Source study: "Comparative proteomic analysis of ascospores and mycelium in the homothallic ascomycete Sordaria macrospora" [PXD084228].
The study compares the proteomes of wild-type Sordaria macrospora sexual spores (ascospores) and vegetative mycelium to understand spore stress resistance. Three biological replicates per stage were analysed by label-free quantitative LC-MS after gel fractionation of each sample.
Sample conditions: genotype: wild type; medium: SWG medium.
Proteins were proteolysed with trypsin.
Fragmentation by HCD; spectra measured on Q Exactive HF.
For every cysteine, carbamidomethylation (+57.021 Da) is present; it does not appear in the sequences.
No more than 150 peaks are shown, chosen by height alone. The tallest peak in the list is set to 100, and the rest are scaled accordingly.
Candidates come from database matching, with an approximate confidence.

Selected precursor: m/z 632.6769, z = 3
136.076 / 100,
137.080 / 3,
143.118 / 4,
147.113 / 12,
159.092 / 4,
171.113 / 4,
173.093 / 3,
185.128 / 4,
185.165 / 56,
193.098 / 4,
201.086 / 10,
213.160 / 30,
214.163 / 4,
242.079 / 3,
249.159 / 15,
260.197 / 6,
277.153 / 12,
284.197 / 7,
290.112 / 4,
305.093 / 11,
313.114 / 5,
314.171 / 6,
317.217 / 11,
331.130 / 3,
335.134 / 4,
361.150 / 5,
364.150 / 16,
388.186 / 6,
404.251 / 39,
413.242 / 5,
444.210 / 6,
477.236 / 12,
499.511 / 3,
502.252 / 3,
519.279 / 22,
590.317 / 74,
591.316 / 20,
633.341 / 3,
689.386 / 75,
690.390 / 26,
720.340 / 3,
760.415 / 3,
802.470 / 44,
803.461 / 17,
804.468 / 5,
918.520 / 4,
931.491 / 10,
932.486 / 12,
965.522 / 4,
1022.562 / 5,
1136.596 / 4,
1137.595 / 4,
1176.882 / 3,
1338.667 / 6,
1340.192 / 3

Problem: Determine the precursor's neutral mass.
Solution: 1895.009 Da, found by subtracting 1.00728 from the m/z and multiplying the difference by 3.

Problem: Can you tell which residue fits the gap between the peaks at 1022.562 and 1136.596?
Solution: Gap of 114.034 observed, consistent with residue mass 114.043 for asparagine (N).

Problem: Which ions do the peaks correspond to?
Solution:
147.113	y(1)
260.197	y(2)
317.217	y(3)
404.251	y(4)
519.279	y(5)
590.317	y(6)
802.470	y(8)
965.522	y(9)
1022.562	y(10)
1136.596	y(11)
213.160	b(2)
284.197	b(3)
413.242	b(4)
689.386	b(6)
760.415	b(7)
931.491	b(9)
502.252	y(5)-17
185.165	a(2)
143.118	internal VA-28
171.113	internal VA
173.093	internal AE-28
185.128	internal LA
201.086	internal AE
249.159	internal YL-28
277.153	internal YL
314.171	internal LAE
335.134	internal NGY
364.150	internal AEY
477.236	internal LAEY
136.076	Y immonium
137.080	Y immonium isotope
214.163	b(2) isotope
591.316	y(6) isotope
690.390	b(6) isotope
1137.595	y(11) isotope

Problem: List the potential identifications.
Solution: VLAEYLANGYLVADSGLK [very high, 99%]

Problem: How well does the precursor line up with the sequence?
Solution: The calculated m/z is 632.6753, so the error is +2.6 ppm.

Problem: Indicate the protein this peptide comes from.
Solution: RRM domain-containing protein (SMACR_00702, A0A8S8ZWS9), residues 107 to 124.

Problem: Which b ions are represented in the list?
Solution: b2, b3, b4, b6, b7 and b9.

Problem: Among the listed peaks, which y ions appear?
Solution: y1, y2, y3, y4, y5, y6, y8, y9, y10 and y11.